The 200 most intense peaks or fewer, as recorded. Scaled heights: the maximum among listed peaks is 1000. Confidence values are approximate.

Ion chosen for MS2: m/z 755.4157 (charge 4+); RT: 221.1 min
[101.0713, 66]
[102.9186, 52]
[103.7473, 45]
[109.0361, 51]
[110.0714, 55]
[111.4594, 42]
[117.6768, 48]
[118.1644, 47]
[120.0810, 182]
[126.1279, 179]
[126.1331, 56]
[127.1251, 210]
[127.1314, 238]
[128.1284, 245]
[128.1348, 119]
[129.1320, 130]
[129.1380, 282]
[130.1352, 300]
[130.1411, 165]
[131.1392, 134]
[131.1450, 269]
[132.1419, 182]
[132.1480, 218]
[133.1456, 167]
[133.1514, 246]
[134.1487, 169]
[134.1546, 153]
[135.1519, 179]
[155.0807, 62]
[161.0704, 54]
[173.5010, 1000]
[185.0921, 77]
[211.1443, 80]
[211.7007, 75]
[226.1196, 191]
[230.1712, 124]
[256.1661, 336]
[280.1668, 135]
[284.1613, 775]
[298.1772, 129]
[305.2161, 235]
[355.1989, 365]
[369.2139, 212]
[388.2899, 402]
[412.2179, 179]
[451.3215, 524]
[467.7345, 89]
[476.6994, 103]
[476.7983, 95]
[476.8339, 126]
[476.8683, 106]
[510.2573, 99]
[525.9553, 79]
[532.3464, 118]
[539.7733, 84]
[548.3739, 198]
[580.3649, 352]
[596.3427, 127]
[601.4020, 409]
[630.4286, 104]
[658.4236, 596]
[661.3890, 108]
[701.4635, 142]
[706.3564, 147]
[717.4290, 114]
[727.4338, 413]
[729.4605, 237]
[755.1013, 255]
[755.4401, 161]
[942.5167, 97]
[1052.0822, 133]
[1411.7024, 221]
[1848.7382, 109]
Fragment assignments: 451.3215: y1, 580.3649: y2, 727.4338: y3, 942.5167: y5, 1411.7024: y9, 706.3564: y9++, 284.1613: b3, 355.1989: b4, 412.2179: b5, 256.1661: a3, 226.1196: internal-AGP, 280.1668: internal-PSL-H2O, 298.1772: internal-PSL, 369.2139: internal-PSLA, 596.3427: internal-PSLALN, 601.4020: internal-PAK(tmtpro), 658.4236: internal-GPAK(tmtpro), 101.0713: immonium Q, 120.0810: immonium F, 305.2161: intact tag, 126.1279: reporter ion, 126.1331: reporter ion, 127.1251: reporter ion, 127.1314: reporter ion, 128.1284: reporter ion, 128.1348: reporter ion, 129.1320: reporter ion, 129.1380: reporter ion, 130.1352: reporter ion, 130.1411: reporter ion, 131.1392: reporter ion, 131.1450: reporter ion, 132.1419: reporter ion, 132.1480: reporter ion, 133.1456: reporter ion, 133.1514: reporter ion, 134.1487: reporter ion, 134.1546: reporter ion, 135.1519: reporter ion
Candidate peptides:
1. (ac)-AGLAGPAK(tmtpro)PSLALNPQEDSQFEK(tmtpro) (confidence 0.90)
Calculated monoisotopic mass: 3017.6319 Da
Intensity explained: 67%
Bond coverage: 8 of 22
Protein: MKI67 FHA domain-interacting nucleolar phosphoprotein (Nifk, Q91VE6)
Residues: 2-24
Neutral mass: 3017.634 Da
Residues the ladder does not order: A1-L3, P6-N14, P15-D18, S19-Q20

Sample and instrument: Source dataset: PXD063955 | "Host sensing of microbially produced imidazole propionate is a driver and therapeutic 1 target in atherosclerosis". The sample was prepared from Mus musculus. Enzyme: trypsin. Mass spectrometer: Orbitrap Fusion. Fragmentation method: HCD.